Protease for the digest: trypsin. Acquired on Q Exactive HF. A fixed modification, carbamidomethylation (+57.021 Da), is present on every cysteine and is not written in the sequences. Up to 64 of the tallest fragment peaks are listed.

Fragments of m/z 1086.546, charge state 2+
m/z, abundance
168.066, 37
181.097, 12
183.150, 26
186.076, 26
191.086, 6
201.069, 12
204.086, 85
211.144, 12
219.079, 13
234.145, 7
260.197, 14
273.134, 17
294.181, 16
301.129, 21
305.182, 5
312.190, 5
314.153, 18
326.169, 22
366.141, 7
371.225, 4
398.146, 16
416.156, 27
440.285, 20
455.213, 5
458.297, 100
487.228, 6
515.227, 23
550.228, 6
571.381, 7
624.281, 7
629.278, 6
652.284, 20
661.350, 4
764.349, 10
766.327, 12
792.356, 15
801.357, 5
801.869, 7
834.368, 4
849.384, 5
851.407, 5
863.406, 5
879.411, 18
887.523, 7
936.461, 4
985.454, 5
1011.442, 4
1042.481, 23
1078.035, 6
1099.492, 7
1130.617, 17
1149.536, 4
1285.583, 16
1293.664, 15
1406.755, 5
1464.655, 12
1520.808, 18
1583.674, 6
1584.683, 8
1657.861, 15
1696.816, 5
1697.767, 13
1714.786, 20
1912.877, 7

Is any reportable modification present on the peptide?
No modifications to list.

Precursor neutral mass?
2171.077 Da; that is (m/z − 1.00728) times 2.

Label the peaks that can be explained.
260.20: y2+; 458.30: y4+; 571.38: y5+; 887.52: y8+; 1130.62: y10+; 1293.66: y11+; 1406.76: y12+; 1520.81: y13+; 1657.86: y14+; 301.13: b2+; 416.16: b3+; 515.23: b4+; 652.28: b5+; 766.33: b6+; 879.41: b7+; 1042.48: b8+; 1099.49: b9+; 1285.58: b10+; 801.36: b13++; 1714.79: b14+; 1912.88: b16+; 440.29: y4-H2O+; 398.15: b3-H2O+; 1583.67: b13-H2O+; 1584.68: b13-NH3+; 792.36: b13-H2O++; 1696.82: b14-H2O+; 1697.77: b14-NH3+; 849.38: b14-NH3++; 273.13: a2+; 487.23: a4+; 1078.04: p-NH3++; 183.15: int. LP-CO; 211.14: int. LP; 294.18: int. TLP-H2O; 312.19: int. TLP

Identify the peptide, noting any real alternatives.
HYDVHNLYGWSQTLPTLK
Match probability: 99%
Other contenders: -

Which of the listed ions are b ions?
b2, b3, b4, b5, b6, b7, b8, b9, b10, b13, b14 and b16.

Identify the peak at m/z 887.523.
m/z 887.523 corresponds to y8+, i.e. the last 8 residues (SQTLPTLK), charge 1+.

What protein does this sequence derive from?
Maltase (DPMN_083432, A0A9D3Y8W0), residues 644 to 661.